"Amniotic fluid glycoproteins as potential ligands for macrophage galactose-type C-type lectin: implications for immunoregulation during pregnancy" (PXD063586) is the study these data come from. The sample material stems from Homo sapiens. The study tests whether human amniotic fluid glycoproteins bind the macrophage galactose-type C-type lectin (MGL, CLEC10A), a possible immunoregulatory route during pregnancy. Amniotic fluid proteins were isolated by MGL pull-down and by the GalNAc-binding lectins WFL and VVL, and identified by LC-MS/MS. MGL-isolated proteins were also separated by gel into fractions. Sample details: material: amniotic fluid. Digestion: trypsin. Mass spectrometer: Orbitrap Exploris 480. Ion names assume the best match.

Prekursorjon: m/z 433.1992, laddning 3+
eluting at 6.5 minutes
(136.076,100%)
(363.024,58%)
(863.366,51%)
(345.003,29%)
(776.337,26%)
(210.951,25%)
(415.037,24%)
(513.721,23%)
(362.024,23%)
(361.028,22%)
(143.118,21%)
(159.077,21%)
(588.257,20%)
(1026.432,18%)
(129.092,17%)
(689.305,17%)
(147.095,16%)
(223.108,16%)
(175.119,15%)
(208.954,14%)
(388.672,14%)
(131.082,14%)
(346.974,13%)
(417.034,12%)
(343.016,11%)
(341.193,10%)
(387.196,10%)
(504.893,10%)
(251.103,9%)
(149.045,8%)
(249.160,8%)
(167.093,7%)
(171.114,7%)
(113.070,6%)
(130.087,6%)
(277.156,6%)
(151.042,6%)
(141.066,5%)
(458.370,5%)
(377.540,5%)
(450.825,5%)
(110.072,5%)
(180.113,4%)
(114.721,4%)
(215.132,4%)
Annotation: H immonium 110.072; y_1-NH3 130.087; a_2 131.082; Y immonium 136.076; b_2-H2O 141.066; internal GI-CO 143.118; b_2 159.077; internal GI 171.114; internal YS-CO 223.108; internal IY-CO 249.160; internal YS 251.103; internal IY 277.156; y_2 341.193; y_6(2+) 388.672; y_8(2+) 513.721; y_4 588.257; y_5 689.305; y_6 776.337; y_7 863.366; y_8 1026.432
Proposed peptide: TGIYSSTSC[+57.0215]H[+57.0215]K
Confidence: medium
Runners-up: none
Neutral mass: 1296.576 Da